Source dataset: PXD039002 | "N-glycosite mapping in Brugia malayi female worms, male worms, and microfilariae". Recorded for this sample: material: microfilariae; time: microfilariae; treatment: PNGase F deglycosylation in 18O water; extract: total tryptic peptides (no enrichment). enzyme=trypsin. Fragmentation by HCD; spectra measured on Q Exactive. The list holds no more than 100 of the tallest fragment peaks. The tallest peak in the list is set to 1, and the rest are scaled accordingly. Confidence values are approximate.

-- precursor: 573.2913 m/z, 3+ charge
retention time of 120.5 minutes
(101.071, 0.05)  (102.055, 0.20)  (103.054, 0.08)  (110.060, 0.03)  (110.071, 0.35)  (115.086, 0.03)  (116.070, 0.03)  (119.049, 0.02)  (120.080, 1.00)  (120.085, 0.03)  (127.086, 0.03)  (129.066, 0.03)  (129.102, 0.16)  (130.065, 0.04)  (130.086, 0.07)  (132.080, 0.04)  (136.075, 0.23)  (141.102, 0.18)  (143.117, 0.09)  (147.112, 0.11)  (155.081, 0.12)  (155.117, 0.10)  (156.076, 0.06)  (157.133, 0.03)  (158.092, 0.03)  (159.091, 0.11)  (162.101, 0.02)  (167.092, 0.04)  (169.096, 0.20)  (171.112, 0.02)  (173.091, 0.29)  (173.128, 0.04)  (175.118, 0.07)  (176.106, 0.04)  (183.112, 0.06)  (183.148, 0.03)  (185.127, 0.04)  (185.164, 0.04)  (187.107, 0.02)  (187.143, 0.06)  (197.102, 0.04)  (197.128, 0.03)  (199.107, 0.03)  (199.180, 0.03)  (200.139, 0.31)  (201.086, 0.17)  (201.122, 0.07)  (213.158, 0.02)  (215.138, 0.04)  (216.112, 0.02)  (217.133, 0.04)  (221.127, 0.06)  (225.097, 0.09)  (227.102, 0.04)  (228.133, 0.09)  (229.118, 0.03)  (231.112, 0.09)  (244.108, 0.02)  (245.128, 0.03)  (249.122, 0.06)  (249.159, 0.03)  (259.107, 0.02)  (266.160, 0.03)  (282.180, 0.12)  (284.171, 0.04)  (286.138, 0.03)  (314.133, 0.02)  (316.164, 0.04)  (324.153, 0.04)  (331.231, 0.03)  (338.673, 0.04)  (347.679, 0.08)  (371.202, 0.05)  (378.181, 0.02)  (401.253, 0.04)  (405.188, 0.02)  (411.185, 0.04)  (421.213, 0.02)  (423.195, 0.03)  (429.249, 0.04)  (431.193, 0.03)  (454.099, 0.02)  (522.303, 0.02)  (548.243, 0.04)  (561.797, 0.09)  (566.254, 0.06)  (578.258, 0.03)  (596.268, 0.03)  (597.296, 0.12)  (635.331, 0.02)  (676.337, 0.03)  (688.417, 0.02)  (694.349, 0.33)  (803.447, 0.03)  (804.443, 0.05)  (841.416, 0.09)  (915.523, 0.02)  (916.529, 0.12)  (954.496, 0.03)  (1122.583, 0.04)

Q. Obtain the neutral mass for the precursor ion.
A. With 1.00728 as the proton mass, (m/z − 1.00728) × 3 = 1716.852 Da.

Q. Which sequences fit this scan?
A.
1) AEFTFPALFPPESHK (firm, 99%)

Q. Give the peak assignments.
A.
102.055,imm(E)
110.071,imm(H)
120.080,imm(F)
129.102,y1-H2O
130.086,y1-NH3
141.102,PA-CO internal
147.112,y1
157.133,AL-CO internal
169.096,PA internal
173.091,a2
185.127,AL internal
197.102,SH-CO internal
199.107,PE-CO internal
201.086,b2
217.133,FP-CO internal
221.127,FT-CO internal
225.097,SH internal
227.102,PE internal
231.112,FT-H2O internal
245.128,FP internal
249.122,FT internal
266.160,y2-H2O
282.180,PAL internal
284.171,y2
314.133,PES internal
316.164,FPA internal
324.153,PPE internal
338.673,y6-H2O 2+
347.679,y6 2+
371.202,y3
411.185,PPES internal
421.213,y7 2+
429.249,FPAL internal
431.193,b4-H2O
548.243,PPESH internal
561.797,y10 2+
578.258,b5-H2O
596.268,b5
597.296,y5
635.331,y11 2+
676.337,y6-H2O
694.349,y6
841.416,y7
954.496,y8
1122.583,y10